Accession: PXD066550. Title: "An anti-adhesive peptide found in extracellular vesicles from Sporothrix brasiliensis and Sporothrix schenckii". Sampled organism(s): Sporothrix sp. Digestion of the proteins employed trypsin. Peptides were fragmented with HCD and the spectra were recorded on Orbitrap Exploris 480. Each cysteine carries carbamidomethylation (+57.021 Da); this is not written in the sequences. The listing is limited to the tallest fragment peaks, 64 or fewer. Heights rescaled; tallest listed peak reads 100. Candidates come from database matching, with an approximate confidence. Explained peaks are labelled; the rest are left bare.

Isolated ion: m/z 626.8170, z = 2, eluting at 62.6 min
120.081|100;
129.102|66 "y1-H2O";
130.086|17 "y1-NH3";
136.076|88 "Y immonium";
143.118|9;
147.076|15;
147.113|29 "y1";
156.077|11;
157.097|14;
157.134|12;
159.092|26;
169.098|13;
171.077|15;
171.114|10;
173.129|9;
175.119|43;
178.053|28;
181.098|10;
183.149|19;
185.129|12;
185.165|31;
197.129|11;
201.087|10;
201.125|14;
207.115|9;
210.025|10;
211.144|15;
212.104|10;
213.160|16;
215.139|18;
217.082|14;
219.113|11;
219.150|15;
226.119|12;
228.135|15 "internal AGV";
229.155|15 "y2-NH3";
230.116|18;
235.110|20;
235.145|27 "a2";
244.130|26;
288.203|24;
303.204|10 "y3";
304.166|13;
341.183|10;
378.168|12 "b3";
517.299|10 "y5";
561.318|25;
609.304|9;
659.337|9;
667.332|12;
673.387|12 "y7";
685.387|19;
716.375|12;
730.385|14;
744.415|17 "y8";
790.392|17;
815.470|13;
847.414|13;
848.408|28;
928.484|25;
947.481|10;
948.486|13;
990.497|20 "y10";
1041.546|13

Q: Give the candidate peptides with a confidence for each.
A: VYDMAGVVDGVK
Assignment confidence: confident, 99%

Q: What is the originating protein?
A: DNA topoisomerase 2 (TOP2, A0ABP0ARC5, Sporothrix eucalyptigena), residues 355 to 366 (shared; other genes: 1).

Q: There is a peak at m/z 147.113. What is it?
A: The ion y1 gives the peak at m/z 147.113; it corresponds to the last residue (K), charge 1+.

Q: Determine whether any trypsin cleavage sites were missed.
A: No.

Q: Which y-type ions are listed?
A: y1, y3, y5, y7, y8 and y10.